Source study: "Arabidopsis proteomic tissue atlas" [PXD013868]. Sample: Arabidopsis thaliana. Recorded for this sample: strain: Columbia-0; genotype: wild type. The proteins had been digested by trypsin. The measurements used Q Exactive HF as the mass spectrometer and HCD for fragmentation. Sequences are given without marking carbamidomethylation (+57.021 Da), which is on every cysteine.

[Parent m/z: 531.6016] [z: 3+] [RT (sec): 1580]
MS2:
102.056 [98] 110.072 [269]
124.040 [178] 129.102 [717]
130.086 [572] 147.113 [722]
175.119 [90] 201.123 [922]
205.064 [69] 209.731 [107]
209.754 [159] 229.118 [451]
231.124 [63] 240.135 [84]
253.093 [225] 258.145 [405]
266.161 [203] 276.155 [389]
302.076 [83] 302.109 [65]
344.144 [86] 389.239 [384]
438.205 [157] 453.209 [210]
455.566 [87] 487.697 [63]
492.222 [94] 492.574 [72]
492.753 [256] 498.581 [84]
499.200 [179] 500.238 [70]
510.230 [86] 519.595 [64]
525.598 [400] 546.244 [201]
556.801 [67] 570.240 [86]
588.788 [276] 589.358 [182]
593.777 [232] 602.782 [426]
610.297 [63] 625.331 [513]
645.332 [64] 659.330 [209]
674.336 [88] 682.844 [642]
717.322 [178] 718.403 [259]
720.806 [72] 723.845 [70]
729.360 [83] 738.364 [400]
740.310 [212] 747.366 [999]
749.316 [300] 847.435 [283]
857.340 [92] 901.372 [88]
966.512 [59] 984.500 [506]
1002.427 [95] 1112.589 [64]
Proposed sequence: VEDHKHEESILEK (99%)
PTMs: none
Formula: C68H109N19O25
Calculated monoisotopic mass: 1591.7842 Da
Precursor error: -0.8 ppm
Bonds covered: 12 of 12
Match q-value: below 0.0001
Precursor neutral mass: 1591.783 Da
Peak labels:
| m/z | ion |
|---|---|
| 102.056 | imm. E |
| 110.072 | imm. H |
| 129.102 | y1-H2O |
| 130.086 | y1-NH3 |
| 147.113 | y1 |
| 201.123 | a2 |
| 229.118 | b2 |
| 253.093 | internal-DH |
| 258.145 | y2-H2O |
| 266.161 | internal-HK |
| 276.155 | y2 |
| 344.144 | b3 |
| 389.239 | y3 |
| 438.205 | b7^2+ |
| 455.566 | y11^3+ |
| 492.753 | y8^2+ |
| 498.581 | y12^3+ |
| 510.230 | internal-EDHK |
| 525.598 | prec-H2O^3+ |
| 546.244 | b9^2+ |
| 556.801 | y9^2+ |
| 589.358 | y5 |
| 593.777 | b10-H2O^2+ |
| 602.782 | b10^2+ |
| 625.331 | y10^2+ |
| 659.330 | b11^2+ |
| 674.336 | y11-NH3^2+ |
| 682.844 | y11^2+ |
| 718.403 | y6 |
| 723.845 | b12^2+ |
| 738.364 | y12-H2O^2+ |
| 747.366 | y12^2+ |
| 847.435 | y7 |
| 984.500 | y8 |
| 1112.589 | y9 |